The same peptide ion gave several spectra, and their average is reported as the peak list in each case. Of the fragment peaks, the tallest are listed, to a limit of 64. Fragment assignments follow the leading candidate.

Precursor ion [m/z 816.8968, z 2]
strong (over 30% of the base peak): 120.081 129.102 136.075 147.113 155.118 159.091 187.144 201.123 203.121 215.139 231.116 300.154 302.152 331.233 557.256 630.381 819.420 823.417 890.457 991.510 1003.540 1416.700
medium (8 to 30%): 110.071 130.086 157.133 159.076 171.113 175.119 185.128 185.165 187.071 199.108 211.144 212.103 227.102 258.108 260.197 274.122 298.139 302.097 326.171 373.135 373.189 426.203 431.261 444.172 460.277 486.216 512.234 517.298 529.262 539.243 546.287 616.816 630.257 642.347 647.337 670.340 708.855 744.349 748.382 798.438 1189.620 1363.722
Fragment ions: {"147.113": "y1 +K", "431.261": "y4 +ANV", "546.287": "y5 +D", "647.337": "y6 +T", "748.382": "y7 +T", "819.420": "y8 +A", "890.457": "y9 +A", "1003.540": "y10 +L", "1189.620": "y11 +W", "187.071": "b2 +GE", "302.097": "b3 +D", "373.135": "b4 +A", "444.172": "b5 +A", "630.257": "b6 +W", "129.102": "y1-H2O", "130.086": "y1-NH3", "529.262": "y5-NH3", "159.076": "a2", "258.108": "int. DAA", "159.091": "Imm-W"}
Putative peptide: GEDAAWLAATTDANVK
Conf.: confident, 99%
PTMs: none; Molecular formula: C70H109N19O26; Theoretical neutral mass: 1631.7791 Da; Intensity explained: 30%; Backbone bonds with an ion: 12 of 15; Organism: Escherichia coli; Residues whose order the peaks leave open: G1-E2, A13-V15

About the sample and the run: The biological source of the sample is Escherichia coli. Precursors were fragmented using HCD.